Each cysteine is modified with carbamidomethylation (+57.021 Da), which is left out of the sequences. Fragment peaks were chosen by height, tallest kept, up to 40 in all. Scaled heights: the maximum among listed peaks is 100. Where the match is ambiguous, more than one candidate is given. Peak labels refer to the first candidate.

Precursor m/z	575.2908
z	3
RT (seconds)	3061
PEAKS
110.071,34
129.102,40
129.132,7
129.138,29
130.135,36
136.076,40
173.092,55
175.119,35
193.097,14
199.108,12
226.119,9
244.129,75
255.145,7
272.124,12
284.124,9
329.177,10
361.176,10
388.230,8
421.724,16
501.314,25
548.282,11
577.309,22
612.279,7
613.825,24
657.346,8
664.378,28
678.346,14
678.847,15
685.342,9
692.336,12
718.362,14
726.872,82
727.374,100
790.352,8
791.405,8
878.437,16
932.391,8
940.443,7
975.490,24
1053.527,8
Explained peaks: y1+ +R 175.119, y3+ +NV 388.230, y4+ +I 501.314, y5+ +Y 664.378, b7+ 932.391, b9++ +KY 612.279, a2+ 193.097, immonium Y 136.076
Proposed peptide: GYDRYYNKYINVR
Conf.: 90%
Mods: none
Explained intensity: 18%
Backbone bonds with an ion: 5 of 12
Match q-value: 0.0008
Neutral mass: 1722.851 Da
Order not fixed by the main ion series: G1-N7, N11-V12

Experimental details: The study's record names Acyrthosiphon pisum and Mus musculus. Conditions of this sample: material: tissue membrane protein fraction (pooled TMT mix of six tissues); tmt channels: kidney, heart, brain, liver, brown adipose tissue, white adipose tissue (2 replicates each), tissue mixture; extract: SDC-ACE enriched de-palmitoylated peptides; method: TMTpro labelling, high pH RP fractionation, Orbitrap Exploris 480, HCD; fraction: high pH fraction 03. Proteolysis: trypsin. Fragmentation type: HCD.